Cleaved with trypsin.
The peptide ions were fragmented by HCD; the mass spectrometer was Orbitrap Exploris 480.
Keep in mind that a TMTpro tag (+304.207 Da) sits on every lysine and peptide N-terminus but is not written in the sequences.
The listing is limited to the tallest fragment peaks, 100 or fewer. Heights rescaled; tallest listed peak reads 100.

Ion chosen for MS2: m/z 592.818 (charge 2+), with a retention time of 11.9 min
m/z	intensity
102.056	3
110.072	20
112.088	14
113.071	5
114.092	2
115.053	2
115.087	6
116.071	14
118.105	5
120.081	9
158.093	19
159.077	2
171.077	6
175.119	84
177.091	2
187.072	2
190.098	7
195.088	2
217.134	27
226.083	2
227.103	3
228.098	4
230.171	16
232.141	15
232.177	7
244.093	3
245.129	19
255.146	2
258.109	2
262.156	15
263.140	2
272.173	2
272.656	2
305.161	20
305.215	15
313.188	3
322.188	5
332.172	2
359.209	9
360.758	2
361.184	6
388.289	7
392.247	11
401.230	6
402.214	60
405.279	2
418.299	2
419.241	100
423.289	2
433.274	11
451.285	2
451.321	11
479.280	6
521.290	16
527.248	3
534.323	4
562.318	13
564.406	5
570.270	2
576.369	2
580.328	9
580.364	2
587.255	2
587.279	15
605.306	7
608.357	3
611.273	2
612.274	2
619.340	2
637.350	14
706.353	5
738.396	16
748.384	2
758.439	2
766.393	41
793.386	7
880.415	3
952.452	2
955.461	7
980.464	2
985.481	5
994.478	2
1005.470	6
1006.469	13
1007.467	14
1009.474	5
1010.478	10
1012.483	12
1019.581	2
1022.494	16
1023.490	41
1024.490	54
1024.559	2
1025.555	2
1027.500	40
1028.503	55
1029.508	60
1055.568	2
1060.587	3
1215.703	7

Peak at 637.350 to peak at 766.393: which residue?
The distance between the peaks is 129.043, which fits the residue mass of glutamate (E), 129.043.

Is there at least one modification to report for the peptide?
No modifications to list.

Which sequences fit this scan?
SSTGEPFR
Confidence: 99%

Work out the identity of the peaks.
175.119 [y1], 322.188 [y2], 419.241 [y3], 605.306 [y5], 706.353 [y6], 793.386 [y7], 392.247 [b1], 479.280 [b2], 580.328 [b3], 637.350 [b4], 766.393 [b5], 158.093 [y1-NH3], 305.161 [y2-NH3], 401.230 [y3-H2O], 402.214 [y3-NH3], 562.318 [b3-H2O], 619.340 [b4-H2O], 748.384 [b5-H2O], 451.285 [a2], 738.396 [a5], 102.056 [imm E], 112.088 [imm R-NH3], 120.081 [imm F], 305.215 [intact tag]
Probable second peptide in the scan: QEPVKPEEGR (3+), giving 232.141 [y2], 361.184 [y3], 587.279 [y5], 758.439 [b4], 1019.581 [y6], 1215.703 [y8]